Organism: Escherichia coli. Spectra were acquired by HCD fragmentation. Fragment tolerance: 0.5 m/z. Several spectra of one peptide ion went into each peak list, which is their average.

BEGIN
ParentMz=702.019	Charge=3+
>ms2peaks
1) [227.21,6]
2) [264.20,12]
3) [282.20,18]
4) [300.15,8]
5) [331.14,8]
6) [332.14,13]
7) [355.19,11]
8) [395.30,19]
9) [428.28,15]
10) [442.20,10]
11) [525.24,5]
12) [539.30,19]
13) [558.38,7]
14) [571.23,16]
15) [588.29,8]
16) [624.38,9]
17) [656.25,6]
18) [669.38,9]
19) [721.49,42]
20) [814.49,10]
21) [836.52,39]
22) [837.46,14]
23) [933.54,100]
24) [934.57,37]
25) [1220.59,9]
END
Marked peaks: 395.30: y3+ | 721.49: y7+ | 836.52: y8+ | 933.54: y9+ | 428.28: b5+ | 588.29: b6+ | 814.49: b8+ | 571.23: b6-NH3+ | 837.46: y8+ iso1 | 934.57: y9+ iso1
Best match: GAQNGC(cam)IIAGDNPDAALAL(+6)EK - 90%
Modifications: carbamidomethylation on C6 and a heavy SILAC label on L19
Elemental formula: C81[13C]6H144N26O32S
Calculated monoisotopic mass: 2103.0362 Da
Share of listed intensity explained: 67%
Bond coverage: 7 of 20
Protein match: Carbamoyl phosphate synthase small chain (carA, P0A6F1)
Residues: 126-146
Organism: Escherichia coli
Residues whose order the peaks leave open: G1-G5, A9-N12, A15-A18, L19-K21